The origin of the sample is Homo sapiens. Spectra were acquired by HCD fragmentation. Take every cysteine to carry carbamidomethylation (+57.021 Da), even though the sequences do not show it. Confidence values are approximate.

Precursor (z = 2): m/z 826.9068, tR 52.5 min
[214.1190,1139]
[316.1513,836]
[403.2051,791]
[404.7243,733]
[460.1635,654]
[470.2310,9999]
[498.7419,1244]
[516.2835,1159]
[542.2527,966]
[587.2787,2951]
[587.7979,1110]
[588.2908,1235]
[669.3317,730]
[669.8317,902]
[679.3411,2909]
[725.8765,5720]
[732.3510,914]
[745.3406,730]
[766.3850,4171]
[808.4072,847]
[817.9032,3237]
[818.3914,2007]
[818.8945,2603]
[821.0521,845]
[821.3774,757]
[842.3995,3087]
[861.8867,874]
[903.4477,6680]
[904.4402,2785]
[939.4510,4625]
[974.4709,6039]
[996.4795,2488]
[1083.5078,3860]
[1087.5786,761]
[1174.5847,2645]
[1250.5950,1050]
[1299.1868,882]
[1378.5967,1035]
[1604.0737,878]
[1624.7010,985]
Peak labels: 403.2051 y5, 516.2835 y6, 766.3850 y8, 903.4477 y9, 1087.5786 y11, 1174.5847 y12, 587.7979 y12^2, 669.3317 y13^2, 725.8765 y14^2, 316.1513 b3, 679.3411 b6, 974.4709 b9, 1250.5950 b11, 732.3510 b7-18, 817.9032 precursor-18^2, 818.3914 precursor-17^2, 669.8317 y13^2 13C, 818.8945 precursor-17^2 13C
Possible identities: {"SDLYSLAHSYLGGGGR": "99%"}
PTMs: none
Precursor mass error: +2.2 ppm
Share of listed intensity explained: 50%
Bonds covered: 10 of 15
Source protein: Nuclear protein 1 (NUPR1, O60356)
Location: 27-42
Species: Homo sapiens
Precursor neutral mass: 1651.799 Da